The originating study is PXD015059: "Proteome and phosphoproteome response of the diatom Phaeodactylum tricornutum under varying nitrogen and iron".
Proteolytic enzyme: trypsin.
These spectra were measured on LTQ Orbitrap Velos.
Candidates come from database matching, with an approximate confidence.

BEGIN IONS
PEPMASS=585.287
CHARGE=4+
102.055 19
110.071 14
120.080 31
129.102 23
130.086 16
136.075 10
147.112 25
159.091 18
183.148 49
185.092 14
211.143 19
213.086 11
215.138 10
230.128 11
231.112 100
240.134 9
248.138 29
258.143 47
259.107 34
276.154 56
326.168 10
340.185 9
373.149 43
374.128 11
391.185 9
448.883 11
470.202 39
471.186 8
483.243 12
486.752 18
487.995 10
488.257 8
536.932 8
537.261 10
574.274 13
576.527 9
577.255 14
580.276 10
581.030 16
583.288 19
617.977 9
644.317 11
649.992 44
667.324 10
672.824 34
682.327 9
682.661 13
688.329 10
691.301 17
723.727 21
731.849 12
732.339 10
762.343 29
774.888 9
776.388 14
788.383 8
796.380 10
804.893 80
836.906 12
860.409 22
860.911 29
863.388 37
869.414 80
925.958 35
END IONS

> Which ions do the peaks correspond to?
y1 +K at 147.112; y2 +E at 276.154; y3 +D at 391.185; y4 +W at 577.255; y5 +N at 691.301; y6 +A at 762.343; y7 +T at 863.388; y13 2+ at 776.388; y14 2+ +G at 804.893; y14 3+ at 536.932; y15 2+ +E at 869.414; y16 2+ +L at 925.958; b17 3+ at 649.992; b18 3+ +D at 688.329; y1-H2O at 129.102; y1-NH3 at 130.086; y2-H2O at 258.143; y14-NH3 2+ at 796.380; y15-H2O 2+ at 860.409; y15-NH3 2+ at 860.911; b2-NH3 at 259.107; b3-H2O at 373.149; b3-NH3 at 374.128; b4-H2O at 470.202; b4-NH3 at 471.186; b5-H2O at 583.288; b12-H2O 2+ at 672.824; a2 at 248.138; precursor-NH3 4+ at 581.030; int(PL-CO) at 183.148; int(DP-CO) at 185.092; int(PL) at 211.143; int(DP) at 213.086; int(LT) at 215.138; int(DPL) at 326.168; int(PLE) at 340.185; immonium E at 102.055; immonium H at 110.071; immonium F at 120.080; immonium W at 159.091

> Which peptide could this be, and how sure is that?
QFDPLEGGQRPHLTANWDEK [99%]

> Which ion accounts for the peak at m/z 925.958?
m/z: 925.958 | Ion: y16 2+ | Description: the last 16 residues (LEGGQRPHLTANWDEK), charge 2+